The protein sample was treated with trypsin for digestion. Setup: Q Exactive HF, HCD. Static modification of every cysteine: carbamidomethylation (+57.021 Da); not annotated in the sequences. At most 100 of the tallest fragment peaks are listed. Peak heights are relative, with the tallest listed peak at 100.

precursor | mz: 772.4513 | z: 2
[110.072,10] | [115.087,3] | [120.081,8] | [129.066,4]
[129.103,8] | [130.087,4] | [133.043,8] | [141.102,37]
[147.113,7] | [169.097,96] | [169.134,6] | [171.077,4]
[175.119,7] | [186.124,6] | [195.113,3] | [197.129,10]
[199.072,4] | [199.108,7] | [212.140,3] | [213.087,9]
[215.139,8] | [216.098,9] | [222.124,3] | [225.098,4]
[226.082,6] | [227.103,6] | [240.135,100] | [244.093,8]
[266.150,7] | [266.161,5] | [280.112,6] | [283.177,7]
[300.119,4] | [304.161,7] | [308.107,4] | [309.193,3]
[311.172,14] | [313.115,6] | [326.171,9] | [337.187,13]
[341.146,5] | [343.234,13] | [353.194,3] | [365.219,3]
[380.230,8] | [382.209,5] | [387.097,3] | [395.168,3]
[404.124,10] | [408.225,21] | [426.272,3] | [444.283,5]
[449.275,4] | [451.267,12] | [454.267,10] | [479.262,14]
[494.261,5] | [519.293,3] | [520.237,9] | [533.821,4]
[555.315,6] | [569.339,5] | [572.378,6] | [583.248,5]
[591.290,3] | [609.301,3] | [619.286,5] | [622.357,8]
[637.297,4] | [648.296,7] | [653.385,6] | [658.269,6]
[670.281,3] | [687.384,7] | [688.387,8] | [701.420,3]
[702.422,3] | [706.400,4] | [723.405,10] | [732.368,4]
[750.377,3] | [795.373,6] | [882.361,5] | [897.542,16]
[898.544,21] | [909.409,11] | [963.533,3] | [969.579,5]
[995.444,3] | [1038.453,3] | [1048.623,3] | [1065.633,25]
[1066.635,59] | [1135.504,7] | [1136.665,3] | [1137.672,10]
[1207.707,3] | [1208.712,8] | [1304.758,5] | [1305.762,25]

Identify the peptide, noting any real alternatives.
PAAPAAPAPVEKTPVK
Confidence: confident

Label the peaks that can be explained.
147.113 [y1+], 343.234 [y3+], 444.283 [y4+], 572.378 [y5+], 701.420 [y6+], 897.542 [y8+], 449.275 [y8++], 1065.633 [y10+], 1136.665 [y11+], 1207.707 [y12+], 1304.758 [y13+], 169.097 [b2+], 240.135 [b3+], 337.187 [b4+], 408.225 [b5+], 479.262 [b6+], 129.103 [y1-H2O+], 130.087 [y1-NH3+], 426.272 [y4-H2O+], 222.124 [b3-H2O+], 141.102 [a2+], 212.140 [a3+], 309.193 [a4+], 380.230 [a5+], 451.267 [a6+], 169.134 [internal PV-CO], 197.129 [internal PV], 199.108 [internal TP], 266.150 [internal PAP], 311.172 [internal AAPA], 326.171 [internal PVE], 365.219 [internal PAPV], 454.267 [internal PVEK], 494.261 [internal PAPVE], 555.315 [internal PVEKT], 622.357 [internal PAPVEK]

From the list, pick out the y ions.
y1, y3, y4, y5, y6, y8, y10, y11, y12 and y13.